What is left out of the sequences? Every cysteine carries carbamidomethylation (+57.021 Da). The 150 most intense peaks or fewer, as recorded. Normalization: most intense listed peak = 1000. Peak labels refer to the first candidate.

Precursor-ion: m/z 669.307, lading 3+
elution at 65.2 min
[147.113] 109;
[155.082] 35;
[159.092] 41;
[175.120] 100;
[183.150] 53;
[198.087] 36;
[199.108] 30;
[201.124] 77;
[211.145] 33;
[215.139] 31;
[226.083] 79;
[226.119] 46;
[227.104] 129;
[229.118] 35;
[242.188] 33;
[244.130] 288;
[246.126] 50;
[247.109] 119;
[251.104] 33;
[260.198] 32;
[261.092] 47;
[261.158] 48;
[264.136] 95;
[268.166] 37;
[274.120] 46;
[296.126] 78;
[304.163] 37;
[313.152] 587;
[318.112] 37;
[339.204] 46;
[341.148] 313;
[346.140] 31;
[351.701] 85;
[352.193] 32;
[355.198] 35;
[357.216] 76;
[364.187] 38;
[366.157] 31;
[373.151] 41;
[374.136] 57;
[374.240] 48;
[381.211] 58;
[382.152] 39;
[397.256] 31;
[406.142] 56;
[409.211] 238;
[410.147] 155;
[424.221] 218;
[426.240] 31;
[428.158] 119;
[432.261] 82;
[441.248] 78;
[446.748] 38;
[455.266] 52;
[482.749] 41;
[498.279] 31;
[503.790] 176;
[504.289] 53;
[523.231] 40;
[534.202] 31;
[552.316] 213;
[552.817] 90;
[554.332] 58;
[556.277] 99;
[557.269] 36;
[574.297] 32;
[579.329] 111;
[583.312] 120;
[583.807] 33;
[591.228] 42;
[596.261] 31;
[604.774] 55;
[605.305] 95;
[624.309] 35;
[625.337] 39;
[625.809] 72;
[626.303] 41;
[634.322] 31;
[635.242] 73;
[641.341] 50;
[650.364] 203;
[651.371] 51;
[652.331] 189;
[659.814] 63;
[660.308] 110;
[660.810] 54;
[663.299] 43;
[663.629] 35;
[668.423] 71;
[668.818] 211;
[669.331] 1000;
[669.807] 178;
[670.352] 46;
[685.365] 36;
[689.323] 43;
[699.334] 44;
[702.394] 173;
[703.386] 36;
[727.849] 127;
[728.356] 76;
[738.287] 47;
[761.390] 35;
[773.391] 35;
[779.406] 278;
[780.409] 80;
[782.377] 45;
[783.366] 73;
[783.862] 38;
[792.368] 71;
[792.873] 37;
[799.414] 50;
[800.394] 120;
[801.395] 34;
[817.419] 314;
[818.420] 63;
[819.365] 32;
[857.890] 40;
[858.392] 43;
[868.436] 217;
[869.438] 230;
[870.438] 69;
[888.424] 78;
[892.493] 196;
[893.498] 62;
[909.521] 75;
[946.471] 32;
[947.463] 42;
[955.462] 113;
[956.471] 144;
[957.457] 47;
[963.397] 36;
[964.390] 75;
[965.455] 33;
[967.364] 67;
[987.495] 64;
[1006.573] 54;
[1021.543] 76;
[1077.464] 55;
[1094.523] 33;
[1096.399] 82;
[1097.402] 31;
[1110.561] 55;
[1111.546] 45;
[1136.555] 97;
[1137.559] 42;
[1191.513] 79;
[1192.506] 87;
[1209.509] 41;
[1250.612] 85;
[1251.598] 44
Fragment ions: y1+ (175.120), a2+ (264.136), b2-H2O+ (274.120), y2+ (304.163), internal MEG (318.112), b3-NH3+ (406.142), y3+ (432.261), y7++ (446.748), b4-H2O+ (534.202), y4+ (579.329), b5-H2O+ (591.228), y10++ (625.809), y5+ (650.364), y5+ isotope (651.371), parent-H2O+++ (663.299), parent-H2O+++ isotope (663.629), y11++ (699.334), y12++ (727.849), y12++ isotope (728.356), b6-H2O+ (738.287), y6-H2O+ (761.390), y6+ (779.406), y6+ isotope (780.409), y13-H2O++ (783.366), y13-H2O++ isotope (783.862), y13++ (792.368), y13++ isotope (792.873), y14++ (857.890), y14++ isotope (858.392), y7+ (892.493), y7+ isotope (893.498), b8-H2O+ (967.364), y8+ (1021.543), b9-H2O+ (1096.399), b9-H2O+ isotope (1097.402), y9+ (1136.555), y9+ isotope (1137.559), b10-H2O+ (1209.509), y10+ (1250.612)
Best candidate: QYMEGFNDELEAFKER
Certainty: 99%
Molecular formula: C88H128N22O30S
Calculated monoisotopic mass: 2004.8887 Da
Explained intensity: 22%
Bond coverage: 14 of 15
From protein: Hsp90 co-chaperone Cdc37 (CDC37, Q16543)
Measured neutral mass: 2004.899 Da

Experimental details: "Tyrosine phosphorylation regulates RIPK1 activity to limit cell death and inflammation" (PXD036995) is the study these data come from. This sample is of Homo sapiens origin. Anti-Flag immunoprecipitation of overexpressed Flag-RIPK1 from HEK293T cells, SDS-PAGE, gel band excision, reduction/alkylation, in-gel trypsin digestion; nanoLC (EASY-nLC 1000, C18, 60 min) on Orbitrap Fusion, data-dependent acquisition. Sample conditions: strain: HEK293T; material: cells; genotype: overexpression of Flag-tagged human RIPK1; treatment: anti-Flag pull-down of Flag-RIPK1; extract: anti-Flag immunoprecipitate, in-gel tryptic digest. Digestion was done with trypsin. Mass spectrometer: Orbitrap Fusion. Fragmentation method: HCD.